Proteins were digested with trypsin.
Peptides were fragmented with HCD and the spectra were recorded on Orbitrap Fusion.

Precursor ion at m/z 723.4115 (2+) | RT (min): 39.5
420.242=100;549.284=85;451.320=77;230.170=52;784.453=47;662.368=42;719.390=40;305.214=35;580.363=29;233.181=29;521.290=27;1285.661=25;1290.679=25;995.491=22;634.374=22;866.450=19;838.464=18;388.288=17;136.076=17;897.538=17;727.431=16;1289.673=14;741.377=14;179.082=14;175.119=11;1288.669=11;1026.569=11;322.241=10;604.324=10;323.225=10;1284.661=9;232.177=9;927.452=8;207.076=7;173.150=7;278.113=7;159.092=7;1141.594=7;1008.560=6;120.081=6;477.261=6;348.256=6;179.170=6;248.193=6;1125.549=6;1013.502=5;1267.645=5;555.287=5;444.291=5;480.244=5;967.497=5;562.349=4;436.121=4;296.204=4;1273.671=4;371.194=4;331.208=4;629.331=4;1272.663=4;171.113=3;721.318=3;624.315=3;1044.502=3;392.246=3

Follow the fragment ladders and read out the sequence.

Precursor m/z 723.4115, charge 2+, neutral mass 1444.808 Da.

y ions: C-terminus first, starting mass water plus a proton (19.018):
y1 451.320: +432.302 = K(+304.21)
y2 580.363: +129.043 = E
y3 727.431: +147.068 = F
y4 784.453: +57.022 = G
y5 897.538: +113.085 = L/I
Remainder from the last y ion to MH+: 548.28 = a gap consistent with D + E, or M(+15.99) + P, after taking off the terminal +304.21

Stepping through the b ions from the N-terminus, beginning from a proton (1.007):
b1 420.242: +419.235 = D with the terminal +304.21
b2 549.284: +129.042 = E
b3 662.368: +113.084 = L/I
b4 719.390: +57.022 = G
Between the last b ion and the whole peptide (MH+ - H2O): 708.42 = an unread stretch

The peptide that matches is (tmtpro)-DEIGFEK(tmtpro), with a calculated mass of 1444.806 Da. The masses do not tell L from I, so that choice is not read from the ladders.

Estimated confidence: almost certain, 99%
Annotated peaks:
- 120.081: Imm-F
- 171.113: internal-IG
- 305.214: intact tag
- 392.246: a1
- 420.242: b1
- 451.320: y1
- 521.290: a2
- 549.284: b2
- 562.349: y2-H2O
- 580.363: y2
- 634.374: a3
- 662.368: b3
- 719.390: b4
- 727.431: y3
- 784.453: y4
- 897.538: y5
- 1008.560: y6-H2O